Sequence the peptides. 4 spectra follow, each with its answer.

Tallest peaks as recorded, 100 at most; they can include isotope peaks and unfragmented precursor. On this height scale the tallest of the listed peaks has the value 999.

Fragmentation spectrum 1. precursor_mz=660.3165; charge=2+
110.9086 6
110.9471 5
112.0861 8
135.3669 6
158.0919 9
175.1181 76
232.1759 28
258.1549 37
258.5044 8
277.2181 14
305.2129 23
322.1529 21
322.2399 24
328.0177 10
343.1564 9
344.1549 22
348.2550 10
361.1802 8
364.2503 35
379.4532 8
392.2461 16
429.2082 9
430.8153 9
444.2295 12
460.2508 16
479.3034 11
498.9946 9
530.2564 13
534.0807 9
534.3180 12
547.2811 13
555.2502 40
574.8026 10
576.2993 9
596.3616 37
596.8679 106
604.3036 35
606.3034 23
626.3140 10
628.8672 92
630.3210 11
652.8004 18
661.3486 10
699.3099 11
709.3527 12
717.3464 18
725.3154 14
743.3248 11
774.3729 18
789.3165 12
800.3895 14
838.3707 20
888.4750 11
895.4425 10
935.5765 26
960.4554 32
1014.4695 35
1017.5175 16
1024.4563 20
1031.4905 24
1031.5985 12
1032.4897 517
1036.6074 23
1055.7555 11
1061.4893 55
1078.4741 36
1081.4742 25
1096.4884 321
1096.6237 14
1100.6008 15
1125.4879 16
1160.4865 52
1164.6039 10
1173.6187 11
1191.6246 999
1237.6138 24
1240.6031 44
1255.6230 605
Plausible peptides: {"[TMTpro]-SM[Oxidation]SM[Oxidation]SVGER": "probable, 90%"}
Fragment assignments: 175.1181 y1+; 364.2503 a1+; 305.2129 cleaved tag; 344.1549 y3-NH3+; 392.2461 b1+; 460.2508 y4+; 530.2564 y5-NH3+; 547.2811 y5+; 709.3527 b4-CH4SO+; 630.3210 y6-CH4SO+; 626.3140 b3+; 158.0919 y1-NH3+; 361.1802 y3+; 112.0861 Imm-R-NH3

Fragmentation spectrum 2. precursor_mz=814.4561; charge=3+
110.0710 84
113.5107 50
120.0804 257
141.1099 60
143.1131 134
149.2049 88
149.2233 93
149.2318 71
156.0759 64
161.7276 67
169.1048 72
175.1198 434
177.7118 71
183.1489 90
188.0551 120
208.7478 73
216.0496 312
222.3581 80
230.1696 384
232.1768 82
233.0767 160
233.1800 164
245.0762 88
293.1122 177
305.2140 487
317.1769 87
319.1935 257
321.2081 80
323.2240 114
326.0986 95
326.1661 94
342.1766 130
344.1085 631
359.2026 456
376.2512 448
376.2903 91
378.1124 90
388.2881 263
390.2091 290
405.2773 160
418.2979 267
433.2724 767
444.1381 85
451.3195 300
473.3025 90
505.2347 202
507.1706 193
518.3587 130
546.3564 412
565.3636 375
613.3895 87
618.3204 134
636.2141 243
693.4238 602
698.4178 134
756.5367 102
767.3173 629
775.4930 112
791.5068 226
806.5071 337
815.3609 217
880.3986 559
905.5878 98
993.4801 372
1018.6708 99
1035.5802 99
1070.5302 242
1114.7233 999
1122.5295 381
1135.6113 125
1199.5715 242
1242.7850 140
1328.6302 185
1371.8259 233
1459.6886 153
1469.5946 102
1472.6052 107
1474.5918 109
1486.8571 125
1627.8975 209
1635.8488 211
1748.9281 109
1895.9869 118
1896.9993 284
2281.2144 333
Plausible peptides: {"[+304.2071]-QIFLC[+45.9877]DEQPLIK[+304.2071]PSR": "probable, 90%"}
Fragment assignments: 1114.7233 y7+; 433.2724 b1+; 693.4238 b3+; 305.2140 cleaved tag; 359.2026 y3+; 175.1198 y1+; 546.3564 b2+; 806.5071 b4+; 120.0804 Imm-F; 1070.5302 b6+; 1199.5715 b7+; 1371.8259 y9+; 791.5068 y4+; 1635.8488 y11+; 405.2773 a1+; 1242.7850 y8+; 518.3587 a2+; 342.1766 y3-NH3+; 1486.8571 y10+; 1895.9869 y13+; 1748.9281 y12+; 378.1124 internal LC[+45.9877]D

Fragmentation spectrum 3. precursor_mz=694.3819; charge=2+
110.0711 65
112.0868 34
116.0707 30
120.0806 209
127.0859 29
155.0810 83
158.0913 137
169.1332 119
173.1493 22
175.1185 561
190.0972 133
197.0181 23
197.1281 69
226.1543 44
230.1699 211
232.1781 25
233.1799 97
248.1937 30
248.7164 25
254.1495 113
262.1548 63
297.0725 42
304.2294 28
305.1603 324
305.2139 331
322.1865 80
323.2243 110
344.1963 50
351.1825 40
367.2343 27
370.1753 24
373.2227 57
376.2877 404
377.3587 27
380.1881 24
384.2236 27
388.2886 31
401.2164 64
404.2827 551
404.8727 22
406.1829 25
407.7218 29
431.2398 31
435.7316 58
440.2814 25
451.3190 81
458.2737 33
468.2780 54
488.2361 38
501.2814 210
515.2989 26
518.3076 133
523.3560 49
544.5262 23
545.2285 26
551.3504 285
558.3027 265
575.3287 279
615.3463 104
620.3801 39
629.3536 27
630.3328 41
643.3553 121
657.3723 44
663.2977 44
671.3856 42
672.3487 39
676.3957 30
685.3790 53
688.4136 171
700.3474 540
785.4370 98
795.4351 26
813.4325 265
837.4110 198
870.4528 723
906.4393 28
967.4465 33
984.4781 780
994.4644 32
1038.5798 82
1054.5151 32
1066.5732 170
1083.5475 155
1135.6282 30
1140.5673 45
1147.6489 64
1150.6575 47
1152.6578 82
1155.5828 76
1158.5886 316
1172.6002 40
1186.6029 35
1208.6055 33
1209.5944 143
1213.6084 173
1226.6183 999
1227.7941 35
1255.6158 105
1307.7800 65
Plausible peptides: {"[+304.2071]-VFC[+45.9877]IGPVFR": "probable, 90%"}
Fragment assignments: 984.4781 y8+; 870.4528 b5+; 175.1185 y1+; 404.2827 b1+; 700.3474 b3+; 376.2877 a1+; 305.2139 cleaved tag; 305.1603 y2-NH3+; 551.3504 b2+; 575.3287 y5+; 558.3027 y5-NH3+; 813.4325 b4+; 501.2814 y4-NH3+; 120.0806 Imm-F; 837.4110 y7+; 688.4136 y6+; 1066.5732 b7+; 158.0913 y1-NH3+; 518.3076 y4+; 169.1332 internal PV-CO; 254.1495 internal GPV; 785.4370 a4+; 155.0810 internal GP; 1038.5798 a7+; 322.1865 y2+; 197.1281 internal PV; 401.2164 internal GPVF; 685.3790 parent-H2O++; 344.1963 internal PVF; 523.3560 a2+; 297.0725 internal FC[+45.9877]; 671.3856 y6-NH3+; 672.3487 a3+; 112.0868 Imm-R-NH3; 967.4465 y8-NH3+; 127.0859 internal GP-CO; 367.2343 internal IGPV

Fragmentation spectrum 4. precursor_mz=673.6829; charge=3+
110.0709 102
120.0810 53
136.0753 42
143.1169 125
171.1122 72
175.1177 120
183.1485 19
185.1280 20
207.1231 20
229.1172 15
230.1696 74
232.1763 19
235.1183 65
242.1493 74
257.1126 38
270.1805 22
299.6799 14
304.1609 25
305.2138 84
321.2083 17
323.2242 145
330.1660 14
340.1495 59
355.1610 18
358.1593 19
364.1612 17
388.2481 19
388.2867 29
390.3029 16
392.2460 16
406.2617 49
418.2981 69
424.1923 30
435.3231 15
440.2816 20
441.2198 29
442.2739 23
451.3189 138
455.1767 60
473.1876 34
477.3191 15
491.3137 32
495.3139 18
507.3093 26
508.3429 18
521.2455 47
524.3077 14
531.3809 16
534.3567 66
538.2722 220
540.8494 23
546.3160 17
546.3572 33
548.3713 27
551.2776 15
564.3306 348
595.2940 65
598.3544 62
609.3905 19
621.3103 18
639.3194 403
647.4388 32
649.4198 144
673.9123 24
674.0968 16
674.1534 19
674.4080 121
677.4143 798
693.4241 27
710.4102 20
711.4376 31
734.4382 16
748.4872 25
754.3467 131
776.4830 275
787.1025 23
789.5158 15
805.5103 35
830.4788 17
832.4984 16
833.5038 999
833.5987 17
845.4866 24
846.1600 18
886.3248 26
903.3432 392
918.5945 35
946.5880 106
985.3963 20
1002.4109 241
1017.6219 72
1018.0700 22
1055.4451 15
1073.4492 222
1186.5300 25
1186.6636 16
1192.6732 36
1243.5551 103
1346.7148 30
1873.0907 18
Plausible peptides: {"[+304.2071]-TTGLVGLAVC[+45.9877]DTPHER": "probable, 90%"}
Fragment assignments: 833.5038 b6+; 677.4143 b4+; 639.3194 y5+; 903.3432 y7+; 564.3306 b3+; 776.4830 b5+; 1002.4109 y8+; 1073.4492 y9+; 538.2722 y4+; 649.4198 a4+; 754.3467 y6+; 143.1169 internal GL-CO; 175.1177 y1+; 946.5880 b7+; 1243.5551 y11+; 110.0709 Imm-H; 305.2138 cleaved tag; 242.1493 internal GLA; 171.1122 internal GL; 1017.6219 b8+; 235.1183 internal PH; 406.2617 b1+; 521.2455 y4-NH3+; 918.5945 a7+; 805.5103 a6+; 424.1923 y3-NH3+; 441.2198 y3+; 507.3093 b2+; 886.3248 y7-NH3+; 748.4872 a5+; 304.1609 y2+; 1186.5300 y10+; 270.1805 internal GLV; 185.1280 internal LA; 207.1231 internal PH-CO; 621.3103 y5-H2O+; 364.1612 internal PHE; 546.3160 b3-H2O+; 1055.4451 y9-H2O+

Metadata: The biological source of the sample is Mus musculus. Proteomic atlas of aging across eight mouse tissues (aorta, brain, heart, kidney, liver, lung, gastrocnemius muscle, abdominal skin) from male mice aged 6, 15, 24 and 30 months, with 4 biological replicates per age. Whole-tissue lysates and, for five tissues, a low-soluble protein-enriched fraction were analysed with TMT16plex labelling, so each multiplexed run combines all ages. Digested with trypsin. Data were collected on Orbitrap Fusion Lumos.